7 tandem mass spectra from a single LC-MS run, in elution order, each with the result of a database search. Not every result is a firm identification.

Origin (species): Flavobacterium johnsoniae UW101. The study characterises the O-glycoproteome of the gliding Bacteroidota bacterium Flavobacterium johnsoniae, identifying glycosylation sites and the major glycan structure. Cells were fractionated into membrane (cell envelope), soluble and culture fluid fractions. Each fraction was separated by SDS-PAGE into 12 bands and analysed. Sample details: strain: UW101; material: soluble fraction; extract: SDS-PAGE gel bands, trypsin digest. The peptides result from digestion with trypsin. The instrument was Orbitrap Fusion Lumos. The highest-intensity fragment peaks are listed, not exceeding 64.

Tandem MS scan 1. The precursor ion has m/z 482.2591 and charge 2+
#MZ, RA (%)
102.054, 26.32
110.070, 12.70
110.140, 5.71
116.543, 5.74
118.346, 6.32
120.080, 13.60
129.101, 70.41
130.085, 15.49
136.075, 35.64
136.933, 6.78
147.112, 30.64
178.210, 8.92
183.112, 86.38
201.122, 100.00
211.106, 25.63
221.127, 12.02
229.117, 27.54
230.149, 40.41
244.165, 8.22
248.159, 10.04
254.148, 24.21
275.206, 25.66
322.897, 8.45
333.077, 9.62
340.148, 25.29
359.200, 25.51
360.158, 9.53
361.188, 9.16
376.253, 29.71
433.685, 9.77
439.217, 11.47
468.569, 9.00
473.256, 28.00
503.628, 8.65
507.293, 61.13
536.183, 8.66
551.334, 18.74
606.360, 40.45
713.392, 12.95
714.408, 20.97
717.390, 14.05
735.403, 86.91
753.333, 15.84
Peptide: EVEVMTKK (0.98)
Formula: C41H74N10O14S
Theoretical neutral mass: 962.5107 Da
Cleavages seen: 6 of 7
Protein: DUF4836 family protein (Fjoh_0954, A5FLD8)
Taxon: Flavobacterium johnsoniae
What each peak is: 102.054 = a1, 129.101 = y1-H2O, 130.085 = y1-NH3, 147.112 = y1, 201.122 = a2, 211.106 = b2-H2O, 229.117 = b2, 230.149 = int TK, 254.148 = y4++, 275.206 = y2, 340.148 = b3-H2O, 359.200 = y6-H2O++, 360.158 = int EVM, 361.188 = int MTK, 376.253 = y3, 439.217 = b4-H2O, 473.256 = precursor-H2O++, 507.293 = y4, 606.360 = y5, 717.390 = y6-H2O, 735.403 = y6

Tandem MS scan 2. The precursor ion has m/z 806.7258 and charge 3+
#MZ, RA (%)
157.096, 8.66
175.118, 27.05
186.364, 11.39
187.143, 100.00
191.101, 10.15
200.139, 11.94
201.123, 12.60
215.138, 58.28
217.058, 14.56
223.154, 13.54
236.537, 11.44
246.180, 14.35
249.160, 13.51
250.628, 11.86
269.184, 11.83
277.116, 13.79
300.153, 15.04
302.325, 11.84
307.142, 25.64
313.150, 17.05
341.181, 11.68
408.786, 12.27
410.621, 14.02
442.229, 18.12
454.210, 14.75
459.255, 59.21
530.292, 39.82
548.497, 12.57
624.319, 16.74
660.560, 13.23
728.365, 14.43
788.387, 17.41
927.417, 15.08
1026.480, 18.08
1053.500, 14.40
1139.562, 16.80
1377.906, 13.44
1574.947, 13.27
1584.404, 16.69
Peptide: TLVNGEDYHIHIVSTDGLFC[+57.0215]K (0.90)
Formula: C107H164N28O34S
Theoretical neutral mass: 2417.1685 Da
Cleavages seen: 7 of 20
Protein: Uncharacterized protein (Fjoh_1786, A5FIZ5)
Taxon: Flavobacterium johnsoniae
What each peak is: 187.143 = a2, 215.138 = b2, 307.142 = y2, 454.210 = y3, 624.319 = y5, 927.417 = y8, 1026.480 = y9, 1139.562 = y10

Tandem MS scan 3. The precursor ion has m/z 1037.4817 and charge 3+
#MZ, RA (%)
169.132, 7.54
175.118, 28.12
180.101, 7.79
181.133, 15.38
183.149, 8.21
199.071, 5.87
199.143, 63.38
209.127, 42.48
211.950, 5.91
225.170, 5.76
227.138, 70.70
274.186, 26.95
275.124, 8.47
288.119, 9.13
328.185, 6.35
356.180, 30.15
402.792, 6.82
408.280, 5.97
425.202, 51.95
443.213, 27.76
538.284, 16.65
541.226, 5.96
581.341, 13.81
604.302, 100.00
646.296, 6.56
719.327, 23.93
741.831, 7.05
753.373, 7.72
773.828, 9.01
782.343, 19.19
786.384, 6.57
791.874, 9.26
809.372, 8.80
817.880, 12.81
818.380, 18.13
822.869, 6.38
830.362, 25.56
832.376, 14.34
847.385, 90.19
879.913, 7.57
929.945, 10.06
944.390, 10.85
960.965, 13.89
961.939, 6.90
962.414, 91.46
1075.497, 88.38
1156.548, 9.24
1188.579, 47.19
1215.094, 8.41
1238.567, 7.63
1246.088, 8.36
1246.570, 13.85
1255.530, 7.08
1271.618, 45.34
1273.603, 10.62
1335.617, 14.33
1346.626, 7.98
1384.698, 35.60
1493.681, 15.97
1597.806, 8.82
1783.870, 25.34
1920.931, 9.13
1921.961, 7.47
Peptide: unassigned

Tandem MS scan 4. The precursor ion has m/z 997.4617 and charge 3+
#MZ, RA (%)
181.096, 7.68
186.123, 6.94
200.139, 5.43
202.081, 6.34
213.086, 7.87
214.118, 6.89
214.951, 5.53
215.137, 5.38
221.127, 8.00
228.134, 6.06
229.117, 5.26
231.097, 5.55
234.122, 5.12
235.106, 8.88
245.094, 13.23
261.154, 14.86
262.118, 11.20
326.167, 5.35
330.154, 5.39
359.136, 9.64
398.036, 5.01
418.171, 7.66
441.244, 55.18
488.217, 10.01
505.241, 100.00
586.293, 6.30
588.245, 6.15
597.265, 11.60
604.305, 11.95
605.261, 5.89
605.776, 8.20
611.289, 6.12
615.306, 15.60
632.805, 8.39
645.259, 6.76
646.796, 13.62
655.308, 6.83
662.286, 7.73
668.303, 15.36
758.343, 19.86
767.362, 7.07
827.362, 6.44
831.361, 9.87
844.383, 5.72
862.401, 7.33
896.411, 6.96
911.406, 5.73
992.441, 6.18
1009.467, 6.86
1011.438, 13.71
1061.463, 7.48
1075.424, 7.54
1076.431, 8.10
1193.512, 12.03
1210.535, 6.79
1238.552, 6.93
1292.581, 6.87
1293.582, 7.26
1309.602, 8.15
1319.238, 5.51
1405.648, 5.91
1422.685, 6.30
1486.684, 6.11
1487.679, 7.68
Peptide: unidentified

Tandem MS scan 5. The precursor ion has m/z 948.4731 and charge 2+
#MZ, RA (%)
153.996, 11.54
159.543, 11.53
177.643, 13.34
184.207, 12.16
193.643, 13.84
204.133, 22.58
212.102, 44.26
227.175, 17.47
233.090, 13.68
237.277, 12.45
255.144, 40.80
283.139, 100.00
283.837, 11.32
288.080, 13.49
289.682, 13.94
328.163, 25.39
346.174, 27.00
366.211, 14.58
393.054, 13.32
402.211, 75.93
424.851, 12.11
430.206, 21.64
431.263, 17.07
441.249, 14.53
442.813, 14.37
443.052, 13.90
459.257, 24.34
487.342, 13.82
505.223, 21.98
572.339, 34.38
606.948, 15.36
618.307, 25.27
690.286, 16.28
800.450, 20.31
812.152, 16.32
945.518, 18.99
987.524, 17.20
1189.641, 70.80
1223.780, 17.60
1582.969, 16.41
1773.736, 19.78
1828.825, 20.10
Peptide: YNPGGAFPFTLLLDADGK (0.90)
Formula: C89H130N20O26
Theoretical neutral mass: 1894.9465 Da
Cleavages seen: 5 of 17
Protein: Thioredoxin family protein (Fjoh_4466, A5FBF3)
Taxon: Flavobacterium johnsoniae
What each peak is: 204.133 = y2, 505.223 = y5, 618.307 = y6, 690.286 = b7-NH3, 945.518 = y9, 1189.641 = y11

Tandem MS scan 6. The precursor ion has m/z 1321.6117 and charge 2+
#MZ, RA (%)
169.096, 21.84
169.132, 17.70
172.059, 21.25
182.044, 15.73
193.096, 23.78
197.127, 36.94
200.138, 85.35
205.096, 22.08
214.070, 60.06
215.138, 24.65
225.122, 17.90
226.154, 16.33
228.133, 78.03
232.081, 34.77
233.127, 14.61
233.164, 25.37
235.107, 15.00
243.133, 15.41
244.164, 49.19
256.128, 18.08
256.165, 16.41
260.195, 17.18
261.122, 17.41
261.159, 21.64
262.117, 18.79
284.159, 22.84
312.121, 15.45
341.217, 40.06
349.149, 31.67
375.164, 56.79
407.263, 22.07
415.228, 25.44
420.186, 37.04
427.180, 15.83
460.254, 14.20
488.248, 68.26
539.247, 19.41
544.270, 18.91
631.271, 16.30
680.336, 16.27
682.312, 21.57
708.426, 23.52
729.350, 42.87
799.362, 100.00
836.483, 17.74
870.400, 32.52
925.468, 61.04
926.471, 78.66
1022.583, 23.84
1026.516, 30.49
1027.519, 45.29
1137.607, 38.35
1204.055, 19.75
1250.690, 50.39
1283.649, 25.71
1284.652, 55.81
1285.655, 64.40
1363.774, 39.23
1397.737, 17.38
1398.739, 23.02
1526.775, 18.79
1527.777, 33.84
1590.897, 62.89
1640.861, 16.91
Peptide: unidentified

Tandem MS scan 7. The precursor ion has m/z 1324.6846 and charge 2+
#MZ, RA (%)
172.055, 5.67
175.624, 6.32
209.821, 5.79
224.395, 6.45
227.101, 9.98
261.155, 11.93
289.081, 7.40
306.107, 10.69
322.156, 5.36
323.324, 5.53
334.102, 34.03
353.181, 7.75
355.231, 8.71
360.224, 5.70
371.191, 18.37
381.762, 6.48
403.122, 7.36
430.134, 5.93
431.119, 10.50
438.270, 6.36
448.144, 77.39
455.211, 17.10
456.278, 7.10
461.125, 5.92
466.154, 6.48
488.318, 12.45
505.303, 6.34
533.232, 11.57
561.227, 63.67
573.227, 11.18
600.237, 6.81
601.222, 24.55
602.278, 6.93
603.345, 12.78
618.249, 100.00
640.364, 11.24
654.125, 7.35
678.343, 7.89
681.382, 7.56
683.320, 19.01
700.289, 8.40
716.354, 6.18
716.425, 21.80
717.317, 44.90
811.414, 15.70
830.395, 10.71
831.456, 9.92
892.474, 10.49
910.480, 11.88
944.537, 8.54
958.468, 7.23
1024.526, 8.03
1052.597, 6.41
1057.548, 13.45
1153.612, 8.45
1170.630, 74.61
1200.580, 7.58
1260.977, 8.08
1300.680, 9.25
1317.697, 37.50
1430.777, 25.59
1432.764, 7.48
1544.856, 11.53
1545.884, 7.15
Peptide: no confident match